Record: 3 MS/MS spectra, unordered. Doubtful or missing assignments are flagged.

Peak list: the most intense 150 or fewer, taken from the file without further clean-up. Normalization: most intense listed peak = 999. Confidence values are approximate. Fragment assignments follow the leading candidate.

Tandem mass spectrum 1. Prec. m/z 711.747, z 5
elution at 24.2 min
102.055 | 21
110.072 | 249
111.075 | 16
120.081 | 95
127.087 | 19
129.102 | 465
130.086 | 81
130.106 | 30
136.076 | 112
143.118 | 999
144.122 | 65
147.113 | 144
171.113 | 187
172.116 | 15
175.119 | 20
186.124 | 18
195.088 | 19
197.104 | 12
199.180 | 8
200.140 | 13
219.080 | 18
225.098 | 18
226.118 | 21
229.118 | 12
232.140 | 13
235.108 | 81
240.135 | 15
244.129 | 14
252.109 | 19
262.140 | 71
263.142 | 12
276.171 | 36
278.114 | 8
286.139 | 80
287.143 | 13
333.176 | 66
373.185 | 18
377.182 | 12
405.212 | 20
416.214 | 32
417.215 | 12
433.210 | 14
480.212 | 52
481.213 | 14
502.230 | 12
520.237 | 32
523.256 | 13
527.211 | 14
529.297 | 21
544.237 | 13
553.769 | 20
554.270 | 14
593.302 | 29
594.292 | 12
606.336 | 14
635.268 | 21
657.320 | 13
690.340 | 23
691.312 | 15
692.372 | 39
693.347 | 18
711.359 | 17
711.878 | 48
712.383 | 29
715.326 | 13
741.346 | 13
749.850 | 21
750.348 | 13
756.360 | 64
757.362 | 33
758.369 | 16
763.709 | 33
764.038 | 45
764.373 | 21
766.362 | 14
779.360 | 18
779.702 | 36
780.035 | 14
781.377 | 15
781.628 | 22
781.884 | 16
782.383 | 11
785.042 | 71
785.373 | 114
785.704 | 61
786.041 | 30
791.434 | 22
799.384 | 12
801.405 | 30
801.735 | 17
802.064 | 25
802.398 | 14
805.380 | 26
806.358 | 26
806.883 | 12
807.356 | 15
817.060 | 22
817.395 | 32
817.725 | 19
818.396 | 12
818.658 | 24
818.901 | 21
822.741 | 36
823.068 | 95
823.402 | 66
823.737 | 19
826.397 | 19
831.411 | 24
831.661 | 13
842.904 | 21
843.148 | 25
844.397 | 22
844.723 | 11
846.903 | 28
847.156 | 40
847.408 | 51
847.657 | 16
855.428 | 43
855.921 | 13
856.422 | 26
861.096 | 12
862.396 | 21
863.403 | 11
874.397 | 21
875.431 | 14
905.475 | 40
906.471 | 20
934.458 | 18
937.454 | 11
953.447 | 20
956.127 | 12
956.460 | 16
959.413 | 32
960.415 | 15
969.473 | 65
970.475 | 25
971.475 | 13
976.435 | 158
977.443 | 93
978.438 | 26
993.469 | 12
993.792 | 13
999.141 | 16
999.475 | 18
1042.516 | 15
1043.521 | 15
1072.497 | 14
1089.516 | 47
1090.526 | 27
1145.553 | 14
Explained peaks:
| m/z | ion |
|---|---|
| 143.118 | a2 |
| 129.102 | y1-H2O |
| 110.072 | immonium H |
| 171.113 | b2 |
| 976.435 | b9 |
| 147.113 | y1 |
| 785.373 | y19^3 iso1 |
| 136.076 | immonium Y |
| 823.068 | y20^3 iso1 |
| 120.081 | immonium F |
| 977.443 | b9 iso1 |
| 130.086 | y1-NH3 |
| 286.139 | b3 |
| 262.140 | y2 |
| 785.042 | y19^3 |
| 823.402 | y20^3 iso2 |
| 333.176 | y3 |
| 144.122 | a2 iso1 |
| 756.360 | y12^2 |
| 785.704 | y19^3 iso2 |
| 480.212 | b9-NH3^2 |
| 1089.516 | b10 |
| 822.741 | y20^3 |
| 276.171 | internal FK |
| 959.413 | y15^2 |
| 520.237 | internal DFKE |
| 786.041 | y19^3 iso3 |
| 130.106 | y1-H2O iso1 |
| 593.302 | b11-NH3^2 |
| 1090.526 | b10 iso1 |
| 805.380 | b7 |
| 978.438 | b9 iso2 |
| 690.340 | b6 |
| 844.397 | b8-H2O |
| 862.396 | b8 |
| 102.055 | immonium E |
| 405.212 | a4 |
| 195.088 | internal GH |
| 252.109 | internal HN |
| 823.737 | y20^3 iso3 |
| 225.098 | internal SH |
| 111.075 | immonium H iso1 |
| 172.116 | b2 iso1 |
| 433.210 | b4 |
| 244.129 | y2-H2O |
| 1072.497 | b10-NH3 |
| 875.431 | b16-NH3^2 |
| 287.143 | b3 iso1 |
| 229.118 | internal ID |
| 197.104 | internal SH-CO |
| 993.469 | y8-NH3 |
| 263.142 | y2 iso1 |
| 377.182 | internal NVY |
| 863.403 | b8 iso1 |
| 278.114 | internal YN |
Rank 1: GIDFKEDGNILGHKLEYNYNSHNVYIM[+57.0215]ADK
ID confidence: doubtful, 15%
Close rivals: GIDFKEDGNILGHK[+57.0215]LEYNYNSHNVYIMADK - doubtful, 10%; GIDFKEDGNILGHKLEYNYNSH[+57.0215]NVYIMADK - doubtful, 5%; GIDFKEDGNILGH[+57.0215]KLEYNYNSHNVYIMADK - doubtful, 5%

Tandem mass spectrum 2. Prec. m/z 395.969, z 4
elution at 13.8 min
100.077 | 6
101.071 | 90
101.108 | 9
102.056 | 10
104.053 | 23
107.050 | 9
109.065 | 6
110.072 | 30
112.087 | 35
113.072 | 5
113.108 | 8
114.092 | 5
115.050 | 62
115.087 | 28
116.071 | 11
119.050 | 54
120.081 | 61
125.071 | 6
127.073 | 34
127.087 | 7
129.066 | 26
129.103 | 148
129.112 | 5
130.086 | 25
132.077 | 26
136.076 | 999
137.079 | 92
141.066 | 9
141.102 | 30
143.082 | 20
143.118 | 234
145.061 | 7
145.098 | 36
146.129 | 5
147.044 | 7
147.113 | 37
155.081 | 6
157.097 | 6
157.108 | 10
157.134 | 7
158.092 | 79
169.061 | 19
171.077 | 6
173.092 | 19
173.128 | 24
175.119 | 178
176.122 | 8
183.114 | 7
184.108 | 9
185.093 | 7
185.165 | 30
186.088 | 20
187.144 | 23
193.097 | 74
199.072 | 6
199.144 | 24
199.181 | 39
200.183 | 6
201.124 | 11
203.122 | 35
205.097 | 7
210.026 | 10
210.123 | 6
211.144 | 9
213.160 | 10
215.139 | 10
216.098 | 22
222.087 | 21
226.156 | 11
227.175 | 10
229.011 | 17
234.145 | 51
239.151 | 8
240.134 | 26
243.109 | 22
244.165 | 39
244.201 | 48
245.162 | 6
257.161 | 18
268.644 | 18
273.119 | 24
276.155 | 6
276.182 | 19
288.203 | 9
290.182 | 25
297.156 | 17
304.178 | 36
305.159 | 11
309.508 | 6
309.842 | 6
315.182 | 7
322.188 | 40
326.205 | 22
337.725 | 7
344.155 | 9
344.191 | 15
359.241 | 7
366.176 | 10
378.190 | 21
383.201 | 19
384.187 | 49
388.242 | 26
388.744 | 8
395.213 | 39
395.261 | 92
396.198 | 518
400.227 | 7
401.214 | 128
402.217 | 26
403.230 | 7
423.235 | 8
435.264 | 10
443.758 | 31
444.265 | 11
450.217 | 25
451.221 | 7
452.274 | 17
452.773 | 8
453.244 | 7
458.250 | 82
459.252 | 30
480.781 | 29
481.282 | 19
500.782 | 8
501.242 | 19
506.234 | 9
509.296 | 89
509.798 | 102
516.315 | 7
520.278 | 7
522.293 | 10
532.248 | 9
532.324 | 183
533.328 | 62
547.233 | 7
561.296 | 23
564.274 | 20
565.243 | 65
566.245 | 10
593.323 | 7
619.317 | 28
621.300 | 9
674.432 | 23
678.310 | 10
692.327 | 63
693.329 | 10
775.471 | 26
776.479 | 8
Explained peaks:
| m/z | ion |
|---|---|
| 136.076 | immonium Y |
| 532.324 | y4 |
| 175.119 | y1 |
| 401.214 | b4 |
| 509.798 | y9^2 iso1 |
| 137.079 | immonium Y iso1 |
| 101.071 | immonium Q |
| 509.296 | y9^2 |
| 158.092 | y1-NH3 |
| 115.050 | internal GG |
| 533.328 | y4 iso1 |
| 120.081 | immonium F |
| 384.187 | b4-NH3 |
| 322.188 | y2 |
| 244.165 | internal TK[+14.0157] |
| 304.178 | y2-H2O |
| 112.087 | immonium R-NH3 |
| 443.758 | y7-NH3^2 |
| 480.781 | y8^2 |
| 402.217 | b4 iso1 |
| 775.471 | y6 |
| 240.134 | b2-NH3 |
| 388.242 | y6^2 |
| 273.119 | internal QSG |
| 674.432 | y5 |
| 216.098 | internal QS |
| 243.109 | internal GGQ |
| 564.274 | b5 |
| 186.088 | internal GQ |
| 481.282 | y8^2 iso1 |
| 383.201 | b4-H2O |
| 257.161 | b2 |
| 452.274 | y7^2 |
| 344.191 | b3 |
| 226.156 | internal TK[+14.0157]-H2O |
| 305.159 | y2-NH3 |
| 678.310 | b7 |
| 435.264 | y3 |
| 157.108 | y1-H2O |
| 344.155 | internal GGQT |
| 211.144 | internal PI |
| 101.108 | a1 |
| 621.300 | b6 |
| 500.782 | y9-NH3^2 |
| 452.773 | y7^2 iso1 |
| 239.151 | b2-H2O |
| 388.744 | y6^2 iso1 |
| 776.479 | y6 iso1 |
| 176.122 | y1 iso1 |
| 145.061 | internal SG |
| 337.725 | y5^2 |
| 129.112 | immonium R |
Rank 1: KQSGYGGQTK[+14.0157]PIFR
ID confidence: fairly confident, 90%
Modifications: methylation on K10
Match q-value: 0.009

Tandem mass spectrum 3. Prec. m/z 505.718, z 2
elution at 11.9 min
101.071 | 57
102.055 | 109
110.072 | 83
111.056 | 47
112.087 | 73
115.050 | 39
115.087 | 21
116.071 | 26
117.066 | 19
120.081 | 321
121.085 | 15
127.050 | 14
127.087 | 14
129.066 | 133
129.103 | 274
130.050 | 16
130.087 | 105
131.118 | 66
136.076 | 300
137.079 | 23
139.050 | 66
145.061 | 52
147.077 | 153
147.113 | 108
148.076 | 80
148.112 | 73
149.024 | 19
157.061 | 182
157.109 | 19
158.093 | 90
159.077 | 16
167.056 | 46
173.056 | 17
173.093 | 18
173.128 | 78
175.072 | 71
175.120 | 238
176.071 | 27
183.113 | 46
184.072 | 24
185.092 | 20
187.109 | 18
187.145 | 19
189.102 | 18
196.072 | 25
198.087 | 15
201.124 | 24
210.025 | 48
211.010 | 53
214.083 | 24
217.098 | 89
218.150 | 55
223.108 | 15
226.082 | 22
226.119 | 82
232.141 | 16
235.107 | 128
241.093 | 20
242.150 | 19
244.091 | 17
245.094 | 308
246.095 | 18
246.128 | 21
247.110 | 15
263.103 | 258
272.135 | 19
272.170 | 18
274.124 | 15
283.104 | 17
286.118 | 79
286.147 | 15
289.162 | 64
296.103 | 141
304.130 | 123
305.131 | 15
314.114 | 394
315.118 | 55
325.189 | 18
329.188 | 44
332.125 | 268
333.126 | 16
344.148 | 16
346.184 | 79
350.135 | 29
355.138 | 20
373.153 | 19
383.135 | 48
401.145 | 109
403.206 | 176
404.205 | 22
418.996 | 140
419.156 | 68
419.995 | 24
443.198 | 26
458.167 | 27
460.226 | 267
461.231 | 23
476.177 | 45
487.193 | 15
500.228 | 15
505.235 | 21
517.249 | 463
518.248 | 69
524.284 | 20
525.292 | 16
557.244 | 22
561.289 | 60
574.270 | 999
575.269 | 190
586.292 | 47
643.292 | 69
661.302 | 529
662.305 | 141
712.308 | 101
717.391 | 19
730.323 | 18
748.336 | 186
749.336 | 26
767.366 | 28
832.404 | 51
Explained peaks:
| m/z | ion |
|---|---|
| 574.270 | y8 |
| 661.302 | y9 |
| 517.249 | y7 |
| 120.081 | immonium F |
| 245.094 | b2-H2O |
| 332.125 | b3-H2O |
| 460.226 | y6 |
| 263.103 | b2 |
| 175.120 | y1 |
| 575.269 | y8 iso1 |
| 748.336 | y10 |
| 157.061 | internal SS-H2O |
| 403.206 | y5 |
| 147.077 | internal SS-CO |
| 662.305 | y9 iso1 |
| 235.107 | a2 |
| 158.093 | y1-NH3 |
| 148.076 | a1 |
| 346.184 | y4 |
| 112.087 | immonium R-NH3 |
| 175.072 | internal SS |
| 643.292 | y9-H2O |
| 518.248 | y7 iso1 |
| 419.156 | b4-H2O |
| 289.162 | y3 |
| 145.061 | internal SG |
| 476.177 | b5-H2O |
| 115.050 | internal GG |
| 350.135 | b3 |
| 176.071 | b1 |
| 749.336 | y10 iso1 |
| 443.198 | y6-NH3 |
| 461.231 | y6 iso1 |
| 404.205 | y5 iso1 |
| 557.244 | y8-NH3 |
| 117.066 | internal SG-CO |
| 157.109 | y1-H2O |
| 272.135 | y3-NH3 |
| 246.095 | b2-H2O iso1 |
| 730.323 | y10-H2O |
| 333.126 | b3-H2O iso1 |
| 232.141 | y2 |
| 500.228 | y7-NH3 |
| 121.085 | immonium F iso1 |
| 127.050 | internal SG-H2O |
Rank 1: [+27.9949]-FSSSGGGGGGGR
ID confidence: leaning, 80%
Close rivals: FS[+27.9949]SSGGGGGGGR - doubtful, 10%
From protein: Keratin, type I cytoskeletal 9 (KRT9, P35527)
Protein positions: 35-46

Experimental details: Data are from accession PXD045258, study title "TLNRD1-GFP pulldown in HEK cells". Origin (species): Homo sapiens. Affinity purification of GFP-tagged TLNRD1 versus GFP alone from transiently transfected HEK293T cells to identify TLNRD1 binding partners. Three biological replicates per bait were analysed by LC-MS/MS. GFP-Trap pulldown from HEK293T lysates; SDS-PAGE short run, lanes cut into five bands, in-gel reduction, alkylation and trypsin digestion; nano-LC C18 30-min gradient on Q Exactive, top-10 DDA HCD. Experimental condition: strain: HEK293T; material: cell lysate; genotype: transient expression of GFP-TLNRD1; treatment: GFP-TLNRD1 bait; medium: DMEM with 10% fetal bovine serum; extract: GFP-Trap pulldown. The enzyme used for digestion was trypsin. Tandem mass spectra were obtained on Orbitrap Fusion Lumos by means of HCD fragmentation.